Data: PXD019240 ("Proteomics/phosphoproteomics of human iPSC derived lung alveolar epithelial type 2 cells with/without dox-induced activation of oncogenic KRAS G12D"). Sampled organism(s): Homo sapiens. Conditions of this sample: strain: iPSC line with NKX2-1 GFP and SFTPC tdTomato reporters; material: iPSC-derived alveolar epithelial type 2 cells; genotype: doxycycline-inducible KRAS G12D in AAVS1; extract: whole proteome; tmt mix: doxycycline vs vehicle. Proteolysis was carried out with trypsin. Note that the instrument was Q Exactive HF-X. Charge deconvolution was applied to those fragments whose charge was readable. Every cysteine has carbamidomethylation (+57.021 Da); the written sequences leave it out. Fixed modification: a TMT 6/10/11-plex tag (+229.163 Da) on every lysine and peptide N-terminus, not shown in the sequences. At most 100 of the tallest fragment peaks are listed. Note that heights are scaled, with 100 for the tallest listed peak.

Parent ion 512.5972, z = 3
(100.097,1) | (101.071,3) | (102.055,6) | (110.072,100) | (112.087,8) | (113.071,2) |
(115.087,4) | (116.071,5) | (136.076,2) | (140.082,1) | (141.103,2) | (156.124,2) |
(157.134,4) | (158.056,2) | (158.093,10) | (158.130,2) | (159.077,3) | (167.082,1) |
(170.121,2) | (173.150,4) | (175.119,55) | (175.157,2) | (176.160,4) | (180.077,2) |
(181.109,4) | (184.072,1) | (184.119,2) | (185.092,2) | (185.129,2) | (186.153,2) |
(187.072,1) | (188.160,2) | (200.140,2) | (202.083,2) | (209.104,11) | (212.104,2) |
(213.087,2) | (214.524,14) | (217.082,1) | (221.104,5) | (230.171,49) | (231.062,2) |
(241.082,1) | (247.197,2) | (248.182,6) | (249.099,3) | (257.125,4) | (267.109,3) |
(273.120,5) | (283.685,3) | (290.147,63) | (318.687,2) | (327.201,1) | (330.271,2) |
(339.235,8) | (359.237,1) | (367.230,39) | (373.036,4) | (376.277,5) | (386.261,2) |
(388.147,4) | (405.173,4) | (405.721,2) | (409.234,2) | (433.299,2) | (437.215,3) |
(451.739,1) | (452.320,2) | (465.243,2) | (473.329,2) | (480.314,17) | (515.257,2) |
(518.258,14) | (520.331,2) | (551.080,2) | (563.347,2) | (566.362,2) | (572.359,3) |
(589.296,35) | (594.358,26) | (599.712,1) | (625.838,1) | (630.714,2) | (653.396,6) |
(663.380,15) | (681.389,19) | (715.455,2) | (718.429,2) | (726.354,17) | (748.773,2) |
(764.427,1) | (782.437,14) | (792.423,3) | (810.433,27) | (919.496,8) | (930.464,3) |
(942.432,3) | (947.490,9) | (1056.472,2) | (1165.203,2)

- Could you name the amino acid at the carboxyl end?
  Residue: arginine (R).

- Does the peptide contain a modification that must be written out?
  None.

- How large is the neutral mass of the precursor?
  (m/z − 1.00728) × 3 = 1534.770 Da.

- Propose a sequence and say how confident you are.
  HLNSEHALDDR 99%

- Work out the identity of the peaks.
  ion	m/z
y1	175.119
y2	290.147
y3	405.173
y4	518.258
y5	589.296
y6	726.354
y8	942.432
y9	1056.472
b1	367.230
b1 2+	184.119
b2	480.314
b3	594.358
b4	681.389
b5	810.433
b5 2+	405.721
b6	947.490
y1-NH3	158.093
y2-NH3	273.120
y3-NH3	388.147
b4-H2O	663.380
b5-H2O	792.423
b6-NH3	930.464
b6-H2O 2+	465.243
a1	339.235
a2	452.320
a3	566.362
a4	653.396
a5	782.437
a6	919.496
int AL-CO	157.134
int HA-CO	181.109
int NS-H2O	184.072
int AL	185.129
int NS	202.083
int HA	209.104
int SE	217.082
int DD	231.062
int EH-H2O	249.099
int EH	267.109
int HALD	437.215
E immonium	102.055
H immonium	110.072
R-NH3 immonium	112.087
whole tag	230.171